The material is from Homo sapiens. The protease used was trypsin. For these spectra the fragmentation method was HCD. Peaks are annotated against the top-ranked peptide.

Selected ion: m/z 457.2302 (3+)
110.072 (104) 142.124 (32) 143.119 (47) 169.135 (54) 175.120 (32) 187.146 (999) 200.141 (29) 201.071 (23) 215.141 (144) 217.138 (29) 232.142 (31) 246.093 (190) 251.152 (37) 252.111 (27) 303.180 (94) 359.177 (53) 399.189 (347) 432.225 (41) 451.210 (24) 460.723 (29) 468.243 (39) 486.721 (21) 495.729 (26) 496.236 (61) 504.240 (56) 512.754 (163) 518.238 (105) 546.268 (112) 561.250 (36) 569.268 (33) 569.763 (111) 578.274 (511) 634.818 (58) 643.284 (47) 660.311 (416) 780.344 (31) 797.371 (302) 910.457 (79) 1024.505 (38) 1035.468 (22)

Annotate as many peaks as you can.
y1+ +R	175.120
y2+ +G	232.142
y3+ +A	303.180
y4+ +E	432.225
y5+ +N	546.268
y6+ +N	660.311
y7+ +H	797.371
y7++	399.189
y8+ +L	910.457
y9+ +N	1024.505
y9++	512.754
y10++ +M	578.274
y11++ +L	634.818
b2+ +TL	215.141
y6-NH3+	643.284
y7-NH3+	780.344
y9-NH3++	504.240
y10-H2O++	569.268
b8-H2O++	460.723
a2+	187.146
internal MN	246.093
internal LH	251.152
internal HN	252.111
internal LMN	359.177
internal MNLH	496.236
Imm-H	110.072

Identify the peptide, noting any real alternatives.
  TLMNLHNNEAGR - near certain

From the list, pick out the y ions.
y1, y2, y3, y4, y5, y6, y7, y8, y9, y10 and y11.

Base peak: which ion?
Ion a2+ is the peak at m/z 187.146: the first 2 residues (TL), charge 1+, minus CO.

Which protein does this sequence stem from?
Protein Wnt-7a (WNT7A, O00755), residues 178 to 189.